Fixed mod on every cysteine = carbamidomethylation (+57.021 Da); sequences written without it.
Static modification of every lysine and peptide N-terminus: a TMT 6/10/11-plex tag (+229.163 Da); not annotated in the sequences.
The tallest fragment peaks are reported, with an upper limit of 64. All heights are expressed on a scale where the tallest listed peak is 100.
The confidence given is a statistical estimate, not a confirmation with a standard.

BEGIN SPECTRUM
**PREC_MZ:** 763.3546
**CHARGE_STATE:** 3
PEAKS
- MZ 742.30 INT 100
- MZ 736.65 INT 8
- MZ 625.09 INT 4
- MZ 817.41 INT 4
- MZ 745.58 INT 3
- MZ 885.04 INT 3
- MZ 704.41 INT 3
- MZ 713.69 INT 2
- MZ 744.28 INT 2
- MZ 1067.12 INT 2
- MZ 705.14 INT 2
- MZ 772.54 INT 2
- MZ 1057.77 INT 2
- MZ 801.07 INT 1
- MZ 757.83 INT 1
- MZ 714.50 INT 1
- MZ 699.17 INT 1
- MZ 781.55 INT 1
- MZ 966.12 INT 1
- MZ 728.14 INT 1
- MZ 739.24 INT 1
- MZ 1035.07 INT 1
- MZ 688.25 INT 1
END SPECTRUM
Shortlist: unassigned

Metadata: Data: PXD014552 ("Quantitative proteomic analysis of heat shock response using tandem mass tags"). The sample is from Saccharomyces cerevisiae. The sample: run type: fraction series; method: TMT 2-plex, multinotch SPS-MS3, Orbitrap Fusion; fraction: super-fraction 2. Fragment m/z values are accurate only to about 0.5.